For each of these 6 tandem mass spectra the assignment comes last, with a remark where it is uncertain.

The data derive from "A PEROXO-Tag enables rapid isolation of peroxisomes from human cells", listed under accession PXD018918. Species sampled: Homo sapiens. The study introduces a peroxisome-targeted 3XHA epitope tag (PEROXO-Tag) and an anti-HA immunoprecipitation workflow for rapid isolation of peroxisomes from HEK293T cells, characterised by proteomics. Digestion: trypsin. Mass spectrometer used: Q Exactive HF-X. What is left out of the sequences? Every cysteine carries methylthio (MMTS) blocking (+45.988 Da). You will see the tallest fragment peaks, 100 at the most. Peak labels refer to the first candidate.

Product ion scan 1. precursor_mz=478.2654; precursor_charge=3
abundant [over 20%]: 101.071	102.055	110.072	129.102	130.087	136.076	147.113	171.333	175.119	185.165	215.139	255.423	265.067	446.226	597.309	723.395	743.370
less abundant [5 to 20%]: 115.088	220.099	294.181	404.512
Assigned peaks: no assignments
Candidate peptides: none found

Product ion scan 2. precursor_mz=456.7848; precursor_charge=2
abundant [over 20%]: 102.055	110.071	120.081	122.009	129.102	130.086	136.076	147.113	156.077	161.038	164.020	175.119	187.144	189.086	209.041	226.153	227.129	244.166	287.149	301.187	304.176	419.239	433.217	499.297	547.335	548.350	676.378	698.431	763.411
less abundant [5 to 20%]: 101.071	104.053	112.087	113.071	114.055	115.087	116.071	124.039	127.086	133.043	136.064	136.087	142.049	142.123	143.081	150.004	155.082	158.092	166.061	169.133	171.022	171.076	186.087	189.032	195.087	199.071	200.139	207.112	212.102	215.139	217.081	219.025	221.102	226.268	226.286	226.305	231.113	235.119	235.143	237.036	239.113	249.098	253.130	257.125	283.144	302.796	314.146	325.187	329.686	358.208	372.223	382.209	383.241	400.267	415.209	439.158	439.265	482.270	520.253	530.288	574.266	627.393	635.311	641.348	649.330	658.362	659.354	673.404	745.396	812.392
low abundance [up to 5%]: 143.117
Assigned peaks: {"y1 +R": 175.119, "y4 +PNI": 499.297, "y5 +K": 627.393, "y6 +A": 698.431, "b2 +TL": 215.139, "y1-NH3": 158.092, "y4-NH3": 482.270, "a2": 187.144, "imm. R-NH3": 112.087}
Candidate peptides: {"TLAKPNIR": "65%", "other": "35%"}

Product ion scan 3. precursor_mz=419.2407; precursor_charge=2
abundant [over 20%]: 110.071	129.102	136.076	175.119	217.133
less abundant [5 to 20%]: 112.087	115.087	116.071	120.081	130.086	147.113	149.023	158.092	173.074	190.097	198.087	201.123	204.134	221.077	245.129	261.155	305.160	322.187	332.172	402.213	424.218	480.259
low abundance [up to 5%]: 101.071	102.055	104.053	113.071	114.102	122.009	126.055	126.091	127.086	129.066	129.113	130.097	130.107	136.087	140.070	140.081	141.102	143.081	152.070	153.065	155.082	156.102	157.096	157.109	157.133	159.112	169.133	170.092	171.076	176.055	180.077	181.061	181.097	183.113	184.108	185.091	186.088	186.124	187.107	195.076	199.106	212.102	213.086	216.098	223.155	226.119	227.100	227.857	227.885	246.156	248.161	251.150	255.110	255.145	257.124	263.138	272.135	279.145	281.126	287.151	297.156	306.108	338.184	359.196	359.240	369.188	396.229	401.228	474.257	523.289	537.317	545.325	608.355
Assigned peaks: no assignments
Candidate peptides: unknown

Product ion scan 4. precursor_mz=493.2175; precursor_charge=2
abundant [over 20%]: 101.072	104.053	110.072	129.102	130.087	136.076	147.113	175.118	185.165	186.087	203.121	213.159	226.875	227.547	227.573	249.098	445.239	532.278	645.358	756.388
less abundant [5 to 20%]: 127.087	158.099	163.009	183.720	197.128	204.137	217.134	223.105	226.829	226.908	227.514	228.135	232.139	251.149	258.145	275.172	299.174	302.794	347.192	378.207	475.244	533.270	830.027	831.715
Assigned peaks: no assignments
Candidate peptides: no reliable match

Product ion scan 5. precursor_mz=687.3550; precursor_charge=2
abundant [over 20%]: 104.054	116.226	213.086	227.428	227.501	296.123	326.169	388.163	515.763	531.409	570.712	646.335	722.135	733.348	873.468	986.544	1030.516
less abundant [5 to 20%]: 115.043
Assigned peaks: {"y5": 646.335, "y7 +NL": 873.468, "y8 +L": 986.544, "b4": 388.163, "imm. M": 104.054}
Candidate peptides: {"AGMQLNLEELQK": "70%", "other": "30%"}

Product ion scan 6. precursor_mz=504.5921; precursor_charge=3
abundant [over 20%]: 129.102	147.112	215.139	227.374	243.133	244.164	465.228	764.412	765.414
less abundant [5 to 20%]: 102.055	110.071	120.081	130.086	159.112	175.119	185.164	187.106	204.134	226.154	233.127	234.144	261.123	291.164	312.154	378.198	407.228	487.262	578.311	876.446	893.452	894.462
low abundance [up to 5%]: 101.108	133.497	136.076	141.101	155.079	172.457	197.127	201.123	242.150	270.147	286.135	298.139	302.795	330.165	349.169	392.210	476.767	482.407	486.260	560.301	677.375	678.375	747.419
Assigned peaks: {"y1 +K": 147.112, "y2 +S": 234.144, "y3 +D": 349.169, "b2 +LT": 215.139, "b3 +Y": 378.198, "b4 +S": 465.228, "b5 +L": 578.311, "y1-H2O": 129.102, "y1-NH3": 130.086, "b2-H2O": 197.127, "b5-H2O": 560.301, "int(LSE-H2O)": 312.154, "int(LSE)": 330.165, "imm. K": 101.108, "imm. E": 102.055, "imm. Y": 136.076}
Candidate peptides: {"LTYSLQQLSEDSK": "85%", "other": "15%"}
Mods: none
Molecular formula: C65H106N16O25
Theoretical neutral mass: 1510.7515 Da
Mass error: +2.0 ppm
Share of listed intensity explained: 35%
From protein: Protocadherin-16 (DCHS1, Q96JQ0)
Position in protein: 1140-1152
Taxon: Homo sapiens